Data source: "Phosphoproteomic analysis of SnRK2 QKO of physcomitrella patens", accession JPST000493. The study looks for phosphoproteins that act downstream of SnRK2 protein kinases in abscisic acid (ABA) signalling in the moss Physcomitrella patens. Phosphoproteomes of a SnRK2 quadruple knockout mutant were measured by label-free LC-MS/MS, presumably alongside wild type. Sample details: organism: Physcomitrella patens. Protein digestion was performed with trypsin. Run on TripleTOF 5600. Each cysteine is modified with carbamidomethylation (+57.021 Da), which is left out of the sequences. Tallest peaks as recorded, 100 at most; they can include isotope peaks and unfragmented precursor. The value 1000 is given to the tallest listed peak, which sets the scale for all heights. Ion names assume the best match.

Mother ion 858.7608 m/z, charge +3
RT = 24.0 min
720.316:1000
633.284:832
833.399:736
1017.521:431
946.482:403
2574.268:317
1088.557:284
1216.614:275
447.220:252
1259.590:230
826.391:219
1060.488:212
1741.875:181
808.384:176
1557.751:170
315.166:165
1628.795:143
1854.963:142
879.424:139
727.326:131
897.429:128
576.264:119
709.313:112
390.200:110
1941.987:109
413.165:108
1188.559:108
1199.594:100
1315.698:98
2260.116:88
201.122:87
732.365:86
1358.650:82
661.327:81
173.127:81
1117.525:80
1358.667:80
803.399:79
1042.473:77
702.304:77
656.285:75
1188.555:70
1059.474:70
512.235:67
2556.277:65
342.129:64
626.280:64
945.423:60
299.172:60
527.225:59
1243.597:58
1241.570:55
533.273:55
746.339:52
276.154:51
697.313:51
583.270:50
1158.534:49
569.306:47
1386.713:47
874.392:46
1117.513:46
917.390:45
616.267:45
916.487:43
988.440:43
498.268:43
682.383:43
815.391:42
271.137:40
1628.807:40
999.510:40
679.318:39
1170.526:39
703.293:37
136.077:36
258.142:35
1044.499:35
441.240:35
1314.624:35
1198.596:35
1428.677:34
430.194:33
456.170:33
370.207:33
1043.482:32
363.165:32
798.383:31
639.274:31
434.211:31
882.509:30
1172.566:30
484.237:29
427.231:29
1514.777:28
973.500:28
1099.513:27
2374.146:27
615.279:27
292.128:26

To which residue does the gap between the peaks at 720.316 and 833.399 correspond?
Delta = 113.083; match: leucine or isoleucine (L/I) (residue mass 113.084).

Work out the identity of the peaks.
y7 at 720.316 | y6 at 633.284 | y8 at 833.399 | y10 at 1017.521 | y9 at 946.482 | precursor at 2574.268 | y11 at 1088.557 | y12 at 1216.614 | y4 at 447.220 | b13 at 1259.590 | b8 at 826.391 | b10 at 1060.488 | b18 at 1741.875 | b8-H2O at 808.384 | b16 at 1557.751 | b3 at 315.166 | b17 at 1628.795 | b19 at 1854.963 | b9-H2O at 879.424 | b7 at 727.326 | b9 at 897.429 | y5 at 576.264 | b7-H2O at 709.313 | y3 at 390.200 | b20 at 1941.987 | PDEA internal at 413.165 | y12-NH3 at 1199.594 | y13 at 1315.698 | y23 at 2260.116 | b2 at 201.122 | a2 at 173.127 | b14 at 1358.667 | b10-H2O at 1042.473 | y7-H2O at 702.304 | b6 at 656.285 | b12 at 1188.555 | PDEAV internal at 512.235 | PDE internal at 342.129 | AVQ internal at 299.172 | b13-H2O at 1241.570 | y2 at 276.154 | PDEAVA internal at 583.270 | y14 at 1386.713 | b11 at 1117.513 | y8-H2O at 815.391 | y10-H2O at 999.510 | y7-NH3 at 703.293 | immonium Y at 136.077 | y2-H2O at 258.142 | y12-H2O at 1198.596 | y4-NH3 at 430.194 | NPDE internal at 456.170 | AAVQ internal at 370.207 | b10-H2O M+1 at 1043.482 | AYGA internal at 363.165 | y16 at 1514.777 | b11-H2O at 1099.513 | y24 at 2374.146 | y6-H2O at 615.279 | AYG internal at 292.128

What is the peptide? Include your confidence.
SINPDEAVAYGAAVQAAILSGEGNEK
Estimated probability: 90%

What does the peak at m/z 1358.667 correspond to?
m/z 1358.667 represents b14, namely the first 14 residues (SINPDEAVAYGAAV), charge 1+.